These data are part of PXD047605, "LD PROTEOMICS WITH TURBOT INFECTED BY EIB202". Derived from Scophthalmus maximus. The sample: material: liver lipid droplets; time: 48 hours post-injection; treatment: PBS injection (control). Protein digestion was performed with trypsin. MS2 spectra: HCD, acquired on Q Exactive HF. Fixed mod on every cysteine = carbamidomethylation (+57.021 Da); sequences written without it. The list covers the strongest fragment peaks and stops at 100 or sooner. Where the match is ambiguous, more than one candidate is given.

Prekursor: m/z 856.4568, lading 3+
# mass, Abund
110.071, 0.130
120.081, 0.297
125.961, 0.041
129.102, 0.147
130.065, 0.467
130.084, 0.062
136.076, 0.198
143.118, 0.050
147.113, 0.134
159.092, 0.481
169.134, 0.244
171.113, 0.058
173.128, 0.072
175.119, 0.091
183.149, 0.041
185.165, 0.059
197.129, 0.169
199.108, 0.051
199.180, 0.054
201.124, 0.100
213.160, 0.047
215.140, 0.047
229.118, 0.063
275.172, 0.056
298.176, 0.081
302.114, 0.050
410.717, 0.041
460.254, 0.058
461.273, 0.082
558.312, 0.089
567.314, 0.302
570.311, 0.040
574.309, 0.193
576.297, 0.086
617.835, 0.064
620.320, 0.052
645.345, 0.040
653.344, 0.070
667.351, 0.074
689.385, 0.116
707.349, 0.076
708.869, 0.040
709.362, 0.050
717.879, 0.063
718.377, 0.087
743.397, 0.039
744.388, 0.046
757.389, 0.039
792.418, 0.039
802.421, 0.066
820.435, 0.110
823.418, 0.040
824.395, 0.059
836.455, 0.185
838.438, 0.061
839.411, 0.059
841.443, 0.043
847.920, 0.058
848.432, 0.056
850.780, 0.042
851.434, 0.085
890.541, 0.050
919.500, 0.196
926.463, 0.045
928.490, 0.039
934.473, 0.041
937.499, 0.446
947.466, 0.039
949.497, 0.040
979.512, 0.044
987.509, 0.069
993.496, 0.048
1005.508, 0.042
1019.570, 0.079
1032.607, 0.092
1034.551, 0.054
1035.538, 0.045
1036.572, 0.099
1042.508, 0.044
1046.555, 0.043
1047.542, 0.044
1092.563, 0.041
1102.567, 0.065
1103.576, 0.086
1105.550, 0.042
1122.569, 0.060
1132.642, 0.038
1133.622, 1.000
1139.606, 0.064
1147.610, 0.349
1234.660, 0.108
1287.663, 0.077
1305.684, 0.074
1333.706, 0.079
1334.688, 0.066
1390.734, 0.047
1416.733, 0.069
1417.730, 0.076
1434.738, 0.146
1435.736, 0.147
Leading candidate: TPNAVHSIVLDWTPVTFIDSVGAK
Estimated confidence: confident, 99%
Modified residues: none; Monoisotopic mass: 2566.3431 Da; Precursor mass error: +2.1 ppm; Explained intensity: 68%; Bonds covered: 16 of 23; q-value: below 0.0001; Neutral mass: 2566.349 Da
Peak assignments: y_1 +K (147.113) | y_3 +GA (275.172) | y_5 +SV (461.273) | y_6 +D (576.297) | y_7 +I (689.385) | y_8 +F (836.455) | y_9 +T (937.499) | y_10 +V (1036.572) | y_11 +P (1133.622) | y_11(2+) (567.314) | y_12 +T (1234.660) | y_12(2+) (617.835) | b_2 +TP (199.108) | b_6 (620.320) | b_7 +S (707.349) | b_8 +I (820.435) | b_8(2+) (410.717) | b_9 +V (919.500) | b_9(2+) (460.254) | b_11 +LD (1147.610) | b_11(2+) (574.309) | b_12 +W (1333.706) | b_12(2+) (667.351) | b_13 +T (1434.738) | b_13(2+) (717.879) | y_1-H2O (129.102) | y_1-NH3 (130.084) | y_2-NH3 (201.124) | y_11-H2O(2+) (558.312) | y_19-NH3(2+) (1034.551) | b_8-H2O (802.421) | b_13-H2O (1416.733) | b_13-H2O(2+) (708.869) | b_13-NH3(2+) (709.362) | b_14-H2O(2+) (757.389) | a_2 (171.113) | prec-NH3(3+) (850.780) | int PV-CO (169.134) | int IV-CO (185.165) | int PV (197.129) | int IV (213.160) | int LD (229.118) | int TPV (298.176) | int DW (302.114) | H immonium (110.071) | F immonium (120.081) | W immonium (159.092) | b_13(2+) 13C (718.377) | b_13-H2O 13C (1417.730) | b_13 13C (1435.736)